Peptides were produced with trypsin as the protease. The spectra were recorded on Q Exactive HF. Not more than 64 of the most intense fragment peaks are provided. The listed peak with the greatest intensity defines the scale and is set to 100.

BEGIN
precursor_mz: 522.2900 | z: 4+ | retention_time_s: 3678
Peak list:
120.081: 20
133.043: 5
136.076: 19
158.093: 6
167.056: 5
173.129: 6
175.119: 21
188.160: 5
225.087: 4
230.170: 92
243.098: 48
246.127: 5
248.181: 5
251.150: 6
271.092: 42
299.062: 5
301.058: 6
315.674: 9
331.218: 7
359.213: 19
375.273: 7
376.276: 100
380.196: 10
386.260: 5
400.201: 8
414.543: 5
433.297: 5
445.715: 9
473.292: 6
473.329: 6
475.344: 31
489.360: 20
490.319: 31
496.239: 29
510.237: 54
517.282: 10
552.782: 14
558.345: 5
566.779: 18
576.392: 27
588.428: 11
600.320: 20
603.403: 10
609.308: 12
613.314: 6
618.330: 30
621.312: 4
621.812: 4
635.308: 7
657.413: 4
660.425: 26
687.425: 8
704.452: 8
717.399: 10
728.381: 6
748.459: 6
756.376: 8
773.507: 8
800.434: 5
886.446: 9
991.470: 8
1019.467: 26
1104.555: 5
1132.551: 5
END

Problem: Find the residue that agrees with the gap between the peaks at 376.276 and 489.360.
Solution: For a gap of 113.084, the match is leucine or isoleucine (L/I), with residue mass 113.084.

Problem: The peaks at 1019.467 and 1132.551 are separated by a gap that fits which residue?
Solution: Here the gap is 113.084, a match for leucine or isoleucine (L/I) with its residue mass of 113.084.

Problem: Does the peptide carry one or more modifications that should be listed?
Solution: Yes, it bears a TMT 6/10/11-plex tag on the N-terminus and a TMT 6/10/11-plex tag on K13.

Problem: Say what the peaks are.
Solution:
y1 +K[+229.1629] 376.28
y2 +L 489.36
y3 +S 576.39
y4 +Q 704.45
b1 +[+229.1629]-E 359.21
b3(2+) +RD 315.67
b4(2+) +E 380.20
b5(2+) +M 445.72
b6 +E 1019.47
b6(2+) 510.24
b7 +I 1132.55
b7(2+) 566.78
b8(2+) +H 635.31
y4-NH3 687.43
b3-NH3 613.31
a1 331.22
a6 991.47
a7 1104.56
tag ion 230.17

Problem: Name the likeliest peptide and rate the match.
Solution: [+229.1629]-ERDEMEIHLQSLK[+229.1629] 99%

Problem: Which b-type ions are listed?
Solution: b1, b3, b4, b5, b6, b7 and b8.

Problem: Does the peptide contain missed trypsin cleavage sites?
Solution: Missed sites: 1, after R2.